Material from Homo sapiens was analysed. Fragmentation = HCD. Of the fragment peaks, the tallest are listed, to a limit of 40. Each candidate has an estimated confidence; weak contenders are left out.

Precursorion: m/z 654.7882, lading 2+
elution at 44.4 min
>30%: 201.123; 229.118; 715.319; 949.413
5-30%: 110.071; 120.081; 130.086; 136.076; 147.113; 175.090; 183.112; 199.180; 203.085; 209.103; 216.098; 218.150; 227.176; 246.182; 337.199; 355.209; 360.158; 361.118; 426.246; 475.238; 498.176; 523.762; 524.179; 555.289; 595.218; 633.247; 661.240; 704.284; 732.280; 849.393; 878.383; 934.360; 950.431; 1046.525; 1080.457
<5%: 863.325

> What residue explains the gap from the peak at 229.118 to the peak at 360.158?
The gap amounts to 131.040; the matching residue is methionine (M) at residue mass 131.040.

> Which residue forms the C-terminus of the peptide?
Lysine, K.

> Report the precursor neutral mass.
1307.562 Da, obtained as 2 × (m/z − 1.00728).

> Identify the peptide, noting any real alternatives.
DLMAYC[Carbamidomethyl]EAHAK
Est. probability: 99%

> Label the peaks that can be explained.
ion	m/z
a2	201.123
b2	229.118
y8	949.413
y6	715.319
y3	355.209
y7	878.383
y9	1080.457
b3	360.158
int. AH	209.103
y4	426.246
y1	147.113
immonium Y	136.076
y5	555.289
immonium H	110.071
int. MA-CO	175.090
y2	218.150
int. MA	203.085
int. AYC[Carbamidomethyl]E	524.179
int. C[Carbamidomethyl]EA	361.118
y3-H2O	337.199
int. C[Carbamidomethyl]EAH	498.176
y1-NH3	130.086

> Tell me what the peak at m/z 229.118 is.
The ion observed at m/z 229.118 is b2. It represents the first 2 residues (DL), charge 1+.

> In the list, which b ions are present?
b2 and b3.

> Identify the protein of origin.
Guanine nucleotide-binding protein G(I)/G(S)/G(O) subunit gamma-2 (GNG2, P59768), residues 36 to 46.